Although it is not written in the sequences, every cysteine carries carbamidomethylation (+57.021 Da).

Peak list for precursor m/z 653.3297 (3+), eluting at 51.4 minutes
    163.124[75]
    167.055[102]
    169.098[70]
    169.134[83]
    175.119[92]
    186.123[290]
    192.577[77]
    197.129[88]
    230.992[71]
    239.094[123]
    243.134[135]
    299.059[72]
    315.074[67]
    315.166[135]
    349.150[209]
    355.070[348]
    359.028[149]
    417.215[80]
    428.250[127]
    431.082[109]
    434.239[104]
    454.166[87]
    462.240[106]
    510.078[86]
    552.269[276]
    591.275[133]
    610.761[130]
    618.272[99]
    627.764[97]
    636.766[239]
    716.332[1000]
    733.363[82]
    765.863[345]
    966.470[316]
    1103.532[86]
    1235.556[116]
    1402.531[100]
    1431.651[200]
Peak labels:
* 716.332 = y12²⁺
* 765.863 = y13²⁺
* 186.123 = b2
* 1431.651 = y12
* 243.134 = int. EI
* 315.166 = b3
* 591.275 = y5
* 428.250 = b4
* 618.272 = y10²⁺
* 175.119 = y1
* 197.129 = int. VP
* 169.134 = int. VP-CO
* 169.098 = b2-NH3
Best candidate: GKEIVPVEEEEKGTEER (highly likely, 90%)
Chemical formula: C82H136N22O33; Mass error: +1.7 ppm; Explained intensity: 46%; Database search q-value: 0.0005; From protein: NYN domain-containing protein (aq_200, O66579); Measured neutral mass: 1956.967 Da

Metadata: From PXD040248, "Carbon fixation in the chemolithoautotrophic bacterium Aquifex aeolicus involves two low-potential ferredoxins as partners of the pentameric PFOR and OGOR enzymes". Source organism: Aquifex aeolicus. The sample: strain: VF5; material: cells; medium: SME mineral medium with thiosulfate under H2/CO2; time: late exponential phase; extract: total protein extract (5% SDS), S-Trap digestion. Proteins were digested with trypsin. Instrument: Q Exactive (fragmentation by HCD).